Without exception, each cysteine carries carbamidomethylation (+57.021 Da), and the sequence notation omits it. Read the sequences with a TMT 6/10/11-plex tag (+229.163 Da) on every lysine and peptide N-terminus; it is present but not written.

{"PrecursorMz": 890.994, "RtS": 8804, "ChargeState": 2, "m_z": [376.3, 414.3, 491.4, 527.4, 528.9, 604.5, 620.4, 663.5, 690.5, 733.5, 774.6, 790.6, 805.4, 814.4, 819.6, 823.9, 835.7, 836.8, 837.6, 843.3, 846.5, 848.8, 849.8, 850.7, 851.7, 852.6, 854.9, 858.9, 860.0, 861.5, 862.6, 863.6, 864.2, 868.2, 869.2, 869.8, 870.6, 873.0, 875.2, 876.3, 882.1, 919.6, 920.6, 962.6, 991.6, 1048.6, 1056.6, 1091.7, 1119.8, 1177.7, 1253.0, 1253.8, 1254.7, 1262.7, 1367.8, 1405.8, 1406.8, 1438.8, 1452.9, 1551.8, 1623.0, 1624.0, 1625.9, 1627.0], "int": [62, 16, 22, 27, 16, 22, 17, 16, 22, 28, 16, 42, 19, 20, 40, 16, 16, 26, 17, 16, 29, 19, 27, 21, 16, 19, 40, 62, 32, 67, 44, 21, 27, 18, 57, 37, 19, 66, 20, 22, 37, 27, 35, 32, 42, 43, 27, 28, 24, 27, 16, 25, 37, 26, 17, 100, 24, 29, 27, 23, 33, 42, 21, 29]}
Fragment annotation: 376.3 y1; 604.5 y3; 790.6 y5; 919.6 y6; 1048.6 y7; 1262.7 y9; 1452.9 y10; 620.4 b3; 991.6 b6; 1177.7 b8; 1405.8 b10; 491.4 y2 or a2; 733.5 y4 or b4; 882.1 p-H2O++; 1406.8 b10 iso1
ID: VW(kyn)TIEEGELDK
Certainty: probable, 90%
Calculated monoisotopic mass: 1779.9660 Da | Share of listed intensity explained: 29% | Backbone bonds with an ion: 8 of 10 | Protein's organism: Mus musculus | Order not shown by the fragments: G7-E8, L9-D10

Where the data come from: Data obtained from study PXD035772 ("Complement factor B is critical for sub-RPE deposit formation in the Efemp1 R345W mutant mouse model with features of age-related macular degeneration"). The sample was obtained from Mus musculus. Cleaved with trypsin. Instrument: Orbitrap Fusion Lumos; fragmentation: CID. Expect fragment mass errors of up to 0.5 m/z.